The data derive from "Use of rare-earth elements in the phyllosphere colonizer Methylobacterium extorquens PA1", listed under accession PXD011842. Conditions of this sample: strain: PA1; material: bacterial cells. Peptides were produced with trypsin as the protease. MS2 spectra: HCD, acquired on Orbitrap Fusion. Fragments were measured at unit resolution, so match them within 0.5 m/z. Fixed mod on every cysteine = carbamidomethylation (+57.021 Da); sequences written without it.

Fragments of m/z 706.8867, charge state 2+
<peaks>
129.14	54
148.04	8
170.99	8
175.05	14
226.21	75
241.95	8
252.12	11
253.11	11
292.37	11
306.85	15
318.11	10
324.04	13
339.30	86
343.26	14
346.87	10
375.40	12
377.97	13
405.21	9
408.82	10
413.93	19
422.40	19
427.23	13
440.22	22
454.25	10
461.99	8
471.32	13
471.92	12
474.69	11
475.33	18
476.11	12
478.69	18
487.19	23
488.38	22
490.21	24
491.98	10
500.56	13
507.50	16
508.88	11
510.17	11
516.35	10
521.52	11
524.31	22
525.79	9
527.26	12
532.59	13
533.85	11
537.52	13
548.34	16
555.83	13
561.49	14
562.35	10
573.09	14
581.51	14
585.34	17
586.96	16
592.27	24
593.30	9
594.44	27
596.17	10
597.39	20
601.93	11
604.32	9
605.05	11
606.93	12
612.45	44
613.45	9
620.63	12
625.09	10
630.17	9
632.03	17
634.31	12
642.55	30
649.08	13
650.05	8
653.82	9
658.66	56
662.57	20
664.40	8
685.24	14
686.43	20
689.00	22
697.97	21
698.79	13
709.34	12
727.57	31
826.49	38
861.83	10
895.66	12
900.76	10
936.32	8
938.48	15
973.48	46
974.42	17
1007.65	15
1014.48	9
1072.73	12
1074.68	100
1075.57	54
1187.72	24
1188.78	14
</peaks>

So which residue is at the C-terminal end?
Arginine, symbol R.

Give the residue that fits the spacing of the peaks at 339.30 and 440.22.
Measured gap 100.92 versus residue mass 101.05: a match to threonine (T).

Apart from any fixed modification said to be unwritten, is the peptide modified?
The answer is no.

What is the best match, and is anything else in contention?
PKITFVDHAGTAR, probability 99%

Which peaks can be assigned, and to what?
175.05 -> y1, 226.21 -> b2, 306.85 -> y6 2+, 339.30 -> b3, 413.93 -> y8 2+, 422.40 -> b4-H2O, 440.22 -> b4, 475.33 -> y5, 594.44 -> y11 2+ or y6-H2O, 612.45 -> y6, 613.45 -> y6 M+1, 658.66 -> y12 2+, 686.43 -> b6, 697.97 -> prec-H2O 2+, 727.57 -> y7, 826.49 -> y8, 938.48 -> b8, 973.48 -> y9, 974.42 -> y9 M+1, 1074.68 -> y10, 1075.57 -> y10 M+1, 1187.72 -> y11, 1188.78 -> y11 M+1